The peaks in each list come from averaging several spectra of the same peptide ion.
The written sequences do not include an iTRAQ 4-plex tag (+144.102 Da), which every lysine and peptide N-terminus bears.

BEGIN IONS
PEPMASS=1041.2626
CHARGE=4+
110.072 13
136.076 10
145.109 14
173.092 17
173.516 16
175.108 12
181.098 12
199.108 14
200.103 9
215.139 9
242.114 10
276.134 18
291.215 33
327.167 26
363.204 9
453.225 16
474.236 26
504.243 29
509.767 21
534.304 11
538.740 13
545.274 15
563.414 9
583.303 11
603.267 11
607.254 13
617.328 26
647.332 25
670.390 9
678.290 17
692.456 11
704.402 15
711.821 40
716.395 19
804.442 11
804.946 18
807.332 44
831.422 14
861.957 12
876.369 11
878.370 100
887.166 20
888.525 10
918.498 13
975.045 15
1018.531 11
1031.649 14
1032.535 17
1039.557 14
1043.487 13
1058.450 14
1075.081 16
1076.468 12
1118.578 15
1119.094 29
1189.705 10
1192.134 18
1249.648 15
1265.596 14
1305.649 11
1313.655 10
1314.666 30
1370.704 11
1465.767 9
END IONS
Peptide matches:
1. ADM[+15.9949]EAEAPTFQALEDFSAELIDSGHHASPEIEKK (99%)
Modified residues: oxidation on M3; Calculated monoisotopic mass: 4161.0214 Da; Bond coverage: 18 of 33; Order taken from the database: A1-E4, P8-T9, F10-A12, L13-E14, F16-S17, S23-H26, A27-I31
Identified fragments: y1 +K = 291.215; y2 +K = 563.414; y3 +E = 692.456; y8 = 1189.705; y12(2+) = 804.442; y13(2+) +D = 861.957; y14(2+) +I = 918.498; y15(2+) +L = 975.045; y16(2+) +E = 1039.557; y17(2+) +A = 1075.081; y19(2+) +FS = 1192.134; y20(2+) +D = 1249.648; y22(2+) +LE = 1370.704; b4 = 607.254; b5 +A = 678.290; b6 +E = 807.332; b7 +A = 878.370; b9 +PT = 1076.468; y21-NH3(2+) = 1305.649; b9-H2O = 1058.450; int PTFQ = 474.236; int PTFQA = 545.274; imm. H = 110.072; whole tag = 145.109; y12(2+) isotope = 804.946

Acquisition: In terms of species, the sample is from Plasmodium falciparum. Precursors were fragmented using HCD.